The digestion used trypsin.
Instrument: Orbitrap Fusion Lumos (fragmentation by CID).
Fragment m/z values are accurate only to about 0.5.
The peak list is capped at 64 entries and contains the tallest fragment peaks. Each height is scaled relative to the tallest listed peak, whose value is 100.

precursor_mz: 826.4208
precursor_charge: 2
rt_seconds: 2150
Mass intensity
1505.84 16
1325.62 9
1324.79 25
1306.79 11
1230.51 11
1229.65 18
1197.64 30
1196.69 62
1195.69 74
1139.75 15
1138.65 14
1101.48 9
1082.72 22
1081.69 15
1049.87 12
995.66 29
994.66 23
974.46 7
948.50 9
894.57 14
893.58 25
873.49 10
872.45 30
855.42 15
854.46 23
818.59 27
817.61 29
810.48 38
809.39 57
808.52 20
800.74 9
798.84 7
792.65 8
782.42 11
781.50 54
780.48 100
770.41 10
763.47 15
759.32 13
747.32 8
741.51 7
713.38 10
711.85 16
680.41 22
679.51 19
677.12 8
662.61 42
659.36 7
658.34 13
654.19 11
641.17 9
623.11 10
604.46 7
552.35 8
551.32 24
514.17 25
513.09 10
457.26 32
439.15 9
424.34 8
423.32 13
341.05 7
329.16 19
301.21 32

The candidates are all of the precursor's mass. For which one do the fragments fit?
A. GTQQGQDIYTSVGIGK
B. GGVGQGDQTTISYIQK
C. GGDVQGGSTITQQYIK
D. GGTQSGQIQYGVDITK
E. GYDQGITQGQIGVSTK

Answer: C (GGDVQGGSTITQQYIK).

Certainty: 0.99
What each peak is: 423.32 is y3+; 551.32 is y4+; 679.51 is y5+; 780.48 is y6+; 893.58 is y7+; 994.66 is y8+; 1081.69 is y9+; 1138.65 is y10+; 1195.69 is y11+; 662.61 is y12++; 711.85 is y13++; 329.16 is b4+; 457.26 is b5+; 514.17 is b6+; 658.34 is b8+; 759.32 is b9+; 872.45 is b10+; 1101.48 is b12+; 1229.65 is b13+; 1505.84 is b15+; 763.47 is y6-NH3+; 439.15 is b5-H2O+; 741.51 is b9-H2O+; 854.46 is b10-H2O+; 301.21 is a4+; 817.61 is precursor-H2O++; 552.35 is y4+ M+1; 659.36 is b8+ M+1; 781.50 is y6+ M+1; 873.49 is b10+ M+1; 894.57 is y7+ M+1; 1196.69 is y11+ M+1; 1230.51 is b13+ M+1